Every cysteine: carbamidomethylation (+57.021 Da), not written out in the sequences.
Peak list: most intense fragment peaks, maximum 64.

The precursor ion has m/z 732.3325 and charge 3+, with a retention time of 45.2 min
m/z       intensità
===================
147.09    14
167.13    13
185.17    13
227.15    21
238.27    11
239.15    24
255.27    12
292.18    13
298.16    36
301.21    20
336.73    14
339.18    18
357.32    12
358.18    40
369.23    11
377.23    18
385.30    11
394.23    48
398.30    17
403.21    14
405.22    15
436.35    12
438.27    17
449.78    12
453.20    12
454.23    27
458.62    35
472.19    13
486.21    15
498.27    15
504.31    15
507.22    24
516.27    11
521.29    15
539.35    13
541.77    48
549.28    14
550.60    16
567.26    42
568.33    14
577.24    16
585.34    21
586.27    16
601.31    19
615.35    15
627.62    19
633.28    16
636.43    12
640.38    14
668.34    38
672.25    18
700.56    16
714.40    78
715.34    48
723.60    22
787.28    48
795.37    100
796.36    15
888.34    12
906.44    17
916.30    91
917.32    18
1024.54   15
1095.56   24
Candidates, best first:
1. [Delta:H(2)C(2)]-HGHNEADEPSATQPLM[Oxidation]YQK, 0.85
Monoisotopic mass: 2193.9749 Da
Explained intensity: 55%
Backbone bonds with an ion: 13 of 18
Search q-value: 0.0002
Neutral mass: 2193.976 Da
Annotated peaks: 147.09: y(1)+; 301.21: b(5)++; 336.73: b(6)++; 358.18: b(3)+; 394.23: b(7)++; 398.30: y(6)++; 438.27: y(3)+; 454.23: b(4)-H2O+; 458.62: b(8)++; 472.19: b(4)+; 498.27: b(9)-H2O++; 507.22: b(9)++; 541.77: b(10)-H2O++; 567.26: y(4)-H2O+; 568.33: y(4)-H2O+ M+1; 577.24: b(11)-H2O++; 585.34: y(4)+; 601.31: b(5)+; 640.38: y(11)++; 672.25: b(6)+; 787.28: b(7)+; 795.37: y(6)+; 796.36: y(6)+ M+1; 888.34: a(8)+; 906.44: y(7)-NH3+; 916.30: b(8)+; 917.32: b(8)+ M+1; 1024.54: y(8)+; 1095.56: y(9)+

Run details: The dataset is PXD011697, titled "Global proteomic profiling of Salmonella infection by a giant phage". Source organism: Salmonella phage SPN3US. Sample conditions: material: cells; medium: M9CA medium with glucose. Proteolysis was carried out with trypsin. Mass spectrometer used: Orbitrap Fusion Lumos. Expect fragment mass errors of up to 0.5 m/z.